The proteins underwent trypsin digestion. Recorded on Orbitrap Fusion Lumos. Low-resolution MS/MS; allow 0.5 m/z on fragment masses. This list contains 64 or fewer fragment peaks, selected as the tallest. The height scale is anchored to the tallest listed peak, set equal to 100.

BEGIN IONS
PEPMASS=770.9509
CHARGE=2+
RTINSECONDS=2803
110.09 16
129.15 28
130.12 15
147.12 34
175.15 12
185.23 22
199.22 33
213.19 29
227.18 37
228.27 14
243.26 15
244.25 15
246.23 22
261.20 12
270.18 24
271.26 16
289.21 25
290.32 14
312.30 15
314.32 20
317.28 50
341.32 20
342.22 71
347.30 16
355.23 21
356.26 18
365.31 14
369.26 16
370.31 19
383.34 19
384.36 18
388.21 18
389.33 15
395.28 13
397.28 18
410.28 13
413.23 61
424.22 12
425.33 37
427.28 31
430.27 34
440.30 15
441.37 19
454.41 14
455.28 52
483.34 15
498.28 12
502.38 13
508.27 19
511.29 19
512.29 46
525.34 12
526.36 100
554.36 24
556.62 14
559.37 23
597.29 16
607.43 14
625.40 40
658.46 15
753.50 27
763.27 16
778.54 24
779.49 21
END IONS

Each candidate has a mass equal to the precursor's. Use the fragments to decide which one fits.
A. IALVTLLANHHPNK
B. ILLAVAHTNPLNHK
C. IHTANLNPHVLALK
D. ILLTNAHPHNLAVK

D, which is ILLTNAHPHNLAVK. The counts of b and y ions that match are 5 for A, 4 for B, 4 for C and 10 for D.

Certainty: confident, 99%
Labelled peaks:
y5-H2O: 526.36
y3: 317.28
b2: 227.18
y4: 430.27
y1: 147.12
a2: 199.22
y1-H2O: 129.15
y7: 778.54
y2: 246.23
b4: 441.37
H immonium: 110.09
a3: 312.30